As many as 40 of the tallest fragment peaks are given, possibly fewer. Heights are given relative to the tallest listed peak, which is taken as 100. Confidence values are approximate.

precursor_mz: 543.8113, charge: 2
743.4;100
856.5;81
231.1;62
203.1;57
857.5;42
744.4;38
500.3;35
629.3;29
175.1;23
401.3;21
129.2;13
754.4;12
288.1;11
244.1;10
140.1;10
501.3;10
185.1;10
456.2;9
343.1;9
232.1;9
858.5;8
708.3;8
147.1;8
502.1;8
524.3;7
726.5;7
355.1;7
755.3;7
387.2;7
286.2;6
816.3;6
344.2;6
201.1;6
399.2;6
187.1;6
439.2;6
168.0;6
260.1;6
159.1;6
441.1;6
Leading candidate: TEINEVLLR [almost certain, 99%]
Modified residues: none | Formula: C47H83N13O16 | Theoretical neutral mass: 1085.6081 Da | Precursor error: -0.0 ppm | Protein match: SPFH domain, Band 7 family protein (Tery_1952, Q113W9) | Residues: 135-143 | Species: Trichodesmium erythraeum | Order not shown by the fragments: T1-E2
Interpreted peaks:
175.1 y_1
203.1 a_2
231.1 b_2
288.1 y_2
344.2 b_3
401.3 y_3
441.1 b_4-NH3
500.3 y_4
501.3 y_4 isotope
629.3 y_5
726.5 y_6-NH3
743.4 y_6
744.4 y_6 isotope
856.5 y_7
857.5 y_7 isotope

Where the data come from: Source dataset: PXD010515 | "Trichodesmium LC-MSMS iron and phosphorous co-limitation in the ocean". The sample originates from Trichodesmium erythraeum IMS101. Sample details: strain: IMS101. Protease for the digest: trypsin. Data acquired on Orbitrap Fusion. Fragments were measured at unit resolution, so match them within 0.5 m/z.